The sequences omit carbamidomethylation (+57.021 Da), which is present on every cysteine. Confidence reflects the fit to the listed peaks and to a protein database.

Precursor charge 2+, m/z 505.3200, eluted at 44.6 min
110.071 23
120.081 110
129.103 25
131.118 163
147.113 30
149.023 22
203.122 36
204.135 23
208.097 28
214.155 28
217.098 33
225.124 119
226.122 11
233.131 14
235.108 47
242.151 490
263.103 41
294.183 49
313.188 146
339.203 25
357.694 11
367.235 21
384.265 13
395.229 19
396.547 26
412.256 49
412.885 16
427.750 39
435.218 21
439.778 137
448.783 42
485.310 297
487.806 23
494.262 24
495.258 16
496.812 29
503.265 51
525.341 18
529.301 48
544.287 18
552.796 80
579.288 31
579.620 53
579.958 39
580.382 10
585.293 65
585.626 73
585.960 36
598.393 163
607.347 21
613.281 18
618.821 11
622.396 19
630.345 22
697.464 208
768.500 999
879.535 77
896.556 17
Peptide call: LQAVLPQIK
Match probability: 0.90
Modifications: none; Precursor mass error: -7.6 ppm; Matched intensity: 65%; Backbone bonds with an ion: 7 of 8; Source protein: Rho GTPase-activating protein 44 (ARHGAP44, Q17R89)
Fragment assignments: y1-H2O 129.103, y1 147.113, a2 214.155, b2-NH3 225.124, b2 242.151, b3 313.188, internal LPQ 339.203, b4-NH3 395.229, b4 412.256, y8²⁺ 448.783, y4 485.310, precursor-NH3²⁺ 496.812, b5 525.341, y5 598.393, b6 622.396, y6 697.464, y7 768.500, y8-NH3 879.535, y8 896.556

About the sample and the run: This one is from Homo sapiens. Fragmented using HCD.